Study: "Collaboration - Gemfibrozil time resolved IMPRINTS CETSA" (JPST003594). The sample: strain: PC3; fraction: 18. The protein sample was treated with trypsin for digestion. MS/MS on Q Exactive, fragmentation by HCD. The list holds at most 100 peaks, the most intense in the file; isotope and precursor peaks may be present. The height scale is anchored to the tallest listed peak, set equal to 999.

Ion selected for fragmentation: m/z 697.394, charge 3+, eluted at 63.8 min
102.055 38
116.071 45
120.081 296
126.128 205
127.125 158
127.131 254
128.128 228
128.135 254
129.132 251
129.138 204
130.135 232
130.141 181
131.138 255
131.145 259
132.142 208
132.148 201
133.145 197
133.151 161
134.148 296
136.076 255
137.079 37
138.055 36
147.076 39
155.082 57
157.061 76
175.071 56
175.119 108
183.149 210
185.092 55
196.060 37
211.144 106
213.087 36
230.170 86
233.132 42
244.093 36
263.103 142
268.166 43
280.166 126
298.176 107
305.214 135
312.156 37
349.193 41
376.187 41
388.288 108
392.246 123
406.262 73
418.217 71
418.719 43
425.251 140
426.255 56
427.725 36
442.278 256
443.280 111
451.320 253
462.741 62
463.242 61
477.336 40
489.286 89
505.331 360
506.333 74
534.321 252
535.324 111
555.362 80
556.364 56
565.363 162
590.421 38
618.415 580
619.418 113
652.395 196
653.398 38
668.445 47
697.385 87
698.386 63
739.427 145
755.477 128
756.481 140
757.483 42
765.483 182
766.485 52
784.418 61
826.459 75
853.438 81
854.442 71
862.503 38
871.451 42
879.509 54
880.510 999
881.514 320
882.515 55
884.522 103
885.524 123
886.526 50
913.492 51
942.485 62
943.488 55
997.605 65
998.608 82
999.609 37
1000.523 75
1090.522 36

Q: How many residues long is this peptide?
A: 14 amino acid residues.

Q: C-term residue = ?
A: K, that is, lysine.

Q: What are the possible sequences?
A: {"[+304.2071]-SLLFDPLSSSSSNK[+304.2071]": 0.99}

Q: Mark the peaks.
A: 451.320 y1+, 565.363 y2+, 652.395 y3+, 739.427 y4+, 826.459 y5+, 913.492 y6+, 1000.523 y7+, 392.246 b1+, 505.331 b2+, 618.415 b3+, 765.483 b4+, 880.510 b5+, 784.418 y12-H2O++, 862.503 b5-H2O+, 477.336 a2+, 590.421 a3+, 147.076 internal-SS-CO, 157.061 internal-SS-H2O, 175.071 internal-SS, 183.149 internal-PL-CO, 185.092 internal-DP-CO, 211.144 internal-PL, 213.087 internal-DP, 263.103 internal-FD, 280.166 internal-PLS-H2O, 298.176 internal-PLS, 376.187 internal-LFD, 120.081 Imm-F, 305.214 cleaved tag, 126.128 reporter ion, 127.125 reporter ion, 127.131 reporter ion, 128.128 reporter ion, 128.135 reporter ion, 129.132 reporter ion, 129.138 reporter ion, 130.135 reporter ion, 130.141 reporter ion, 131.138 reporter ion, 131.145 reporter ion, 132.142 reporter ion, 132.148 reporter ion, 133.145 reporter ion, 133.151 reporter ion, 134.148 reporter ion, 506.333 b2+ isotope, 619.418 b3+ isotope, 653.398 y3+ isotope, 766.485 b4+ isotope, 881.514 b5+ isotope, 882.515 b5+ 2nd isotope